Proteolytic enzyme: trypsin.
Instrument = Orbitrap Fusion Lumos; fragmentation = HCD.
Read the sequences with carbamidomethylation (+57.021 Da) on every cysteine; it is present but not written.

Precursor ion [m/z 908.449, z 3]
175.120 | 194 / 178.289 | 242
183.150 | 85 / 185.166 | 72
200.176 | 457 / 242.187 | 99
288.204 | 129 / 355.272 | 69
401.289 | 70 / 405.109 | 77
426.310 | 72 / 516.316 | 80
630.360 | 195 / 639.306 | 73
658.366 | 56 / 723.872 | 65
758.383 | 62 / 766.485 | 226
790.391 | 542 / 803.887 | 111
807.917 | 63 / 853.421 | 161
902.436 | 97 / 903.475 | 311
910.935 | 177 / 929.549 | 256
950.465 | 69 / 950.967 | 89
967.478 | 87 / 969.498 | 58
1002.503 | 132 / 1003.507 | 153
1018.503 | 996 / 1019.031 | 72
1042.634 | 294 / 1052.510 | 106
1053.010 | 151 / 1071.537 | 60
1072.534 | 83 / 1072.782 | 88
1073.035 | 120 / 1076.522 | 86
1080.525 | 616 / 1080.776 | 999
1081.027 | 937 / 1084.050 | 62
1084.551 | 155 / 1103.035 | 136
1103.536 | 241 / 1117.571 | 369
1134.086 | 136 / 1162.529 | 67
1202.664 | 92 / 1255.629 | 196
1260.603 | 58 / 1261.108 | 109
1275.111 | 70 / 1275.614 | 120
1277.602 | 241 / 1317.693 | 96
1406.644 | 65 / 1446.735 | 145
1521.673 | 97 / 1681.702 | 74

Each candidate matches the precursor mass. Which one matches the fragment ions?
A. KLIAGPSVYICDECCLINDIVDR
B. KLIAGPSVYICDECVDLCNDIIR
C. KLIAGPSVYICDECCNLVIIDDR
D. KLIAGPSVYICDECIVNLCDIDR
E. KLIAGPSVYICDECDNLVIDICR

B.

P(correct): 99%
Fragment matches: 1018.503 is y8; 790.391 is y6; 1117.571 is y9; 903.475 is y7; 1042.634 is b10; 929.549 is b9; 1277.602 is y10; 766.485 is b8; 630.360 is y5; 175.120 is y1; 910.935 is b16++; 853.421 is b15++; 1446.735 is b13; 288.204 is y2; 1275.614 is b22++ isotope; 803.887 is b14++; 242.187 is b2; 1521.673 is y12; 1317.693 is b12; 1202.664 is b11; 967.478 is b17++; 516.316 is y4; 405.109 is int(CDE); 1681.702 is y13; 639.306 is y10++; 426.310 is b4; 401.289 is y3; 1275.111 is b22++; 355.272 is b3; 1406.644 is y11; 723.872 is b13++